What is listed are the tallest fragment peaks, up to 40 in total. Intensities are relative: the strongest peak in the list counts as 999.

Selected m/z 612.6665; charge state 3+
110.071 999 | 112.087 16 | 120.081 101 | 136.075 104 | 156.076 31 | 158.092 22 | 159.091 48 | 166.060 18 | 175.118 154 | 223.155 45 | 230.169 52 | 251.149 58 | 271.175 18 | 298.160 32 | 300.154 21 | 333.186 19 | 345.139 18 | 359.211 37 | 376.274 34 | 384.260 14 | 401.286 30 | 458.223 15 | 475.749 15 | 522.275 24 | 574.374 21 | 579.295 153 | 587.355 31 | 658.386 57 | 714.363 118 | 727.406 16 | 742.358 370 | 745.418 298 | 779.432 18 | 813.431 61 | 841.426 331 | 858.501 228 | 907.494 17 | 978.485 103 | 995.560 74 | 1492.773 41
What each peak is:
  175.118 y1 +R
  401.286 y3 +LL
  658.386 y6 +AGE
  745.418 y7 +S
  858.501 y8 +L
  995.560 y9 +H
  359.211 b1 +(+229.16)-E
  522.275 b2 +Y
  579.295 b3 +G
  742.358 b4 +Y
  841.426 b5 +V
  978.485 b6 +H
  158.092 y1-NH3
  271.175 y2-NH3
  384.260 y3-NH3
  727.406 y7-H2O
  714.363 a4
  813.431 a5
  223.155 int. HL-CO
  251.149 int. HL
  300.154 int. GEL
  345.139 int. SAGE
  110.071 imm(H)
  112.087 imm(R-NH3)
  136.075 imm(Y)
  230.169 cleaved tag
Proposed peptide: (+229.16)-EYGYVHLSAGELLR
Confidence: almost certain, 99%
Modified residues: a TMT 6/10/11-plex tag on the N-terminus
Theoretical neutral mass: 1834.9780 Da
Precursor mass error: -0.2 ppm
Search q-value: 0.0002

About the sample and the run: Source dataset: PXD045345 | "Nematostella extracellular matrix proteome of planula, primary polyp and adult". The origin of the sample is Nematostella vectensis. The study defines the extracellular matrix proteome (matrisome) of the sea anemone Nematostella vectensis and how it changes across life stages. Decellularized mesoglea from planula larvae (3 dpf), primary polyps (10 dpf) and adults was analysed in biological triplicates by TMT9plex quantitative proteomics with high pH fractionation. Experimental condition: material: decellularized mesoglea (extracellular matrix). The proteins had been digested by trypsin. Recorded on Q Exactive.